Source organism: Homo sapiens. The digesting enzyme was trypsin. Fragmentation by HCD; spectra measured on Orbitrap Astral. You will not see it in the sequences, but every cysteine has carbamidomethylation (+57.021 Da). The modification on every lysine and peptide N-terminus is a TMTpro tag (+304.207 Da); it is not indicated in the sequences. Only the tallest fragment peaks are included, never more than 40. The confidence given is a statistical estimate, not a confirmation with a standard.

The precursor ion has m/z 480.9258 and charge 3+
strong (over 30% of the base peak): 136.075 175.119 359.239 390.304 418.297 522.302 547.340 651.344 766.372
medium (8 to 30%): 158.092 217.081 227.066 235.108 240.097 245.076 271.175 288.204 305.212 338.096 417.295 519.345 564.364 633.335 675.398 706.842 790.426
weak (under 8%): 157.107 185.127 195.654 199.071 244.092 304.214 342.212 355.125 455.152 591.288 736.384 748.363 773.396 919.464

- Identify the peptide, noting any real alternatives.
  LEQDEYALR
Est. probability: 0.99

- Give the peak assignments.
  136.075 (immonium Y), 157.107 (y1-H2O), 158.092 (y1-NH3), 175.119 (y1), 185.127 (internal AL), 217.081 (internal DE-CO), 227.066 (internal DE-H2O), 235.108 (internal YA), 244.092 (internal QD), 245.076 (internal DE), 271.175 (y2-NH3), 288.204 (y2), 305.212 (intact tag), 342.212 (y3-NH3), 359.239 (y3), 390.304 (a1), 418.297 (b1), 519.345 (a2), 522.302 (y4), 547.340 (b2), 633.335 (y5-H2O), 651.344 (y5), 675.398 (b3), 748.363 (y6-H2O), 766.372 (y6), 773.396 (b4-NH3), 790.426 (b4), 919.464 (b5)

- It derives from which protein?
  Trifunctional enzyme subunit beta, mitochondrial (HADHB, P55084), residues 239 to 247.

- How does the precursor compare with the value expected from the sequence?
  Calculated m/z: 480.9266; error: -1.8 ppm.

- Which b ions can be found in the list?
  b1, b2, b3, b4 and b5.

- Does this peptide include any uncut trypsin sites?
  No missed sites.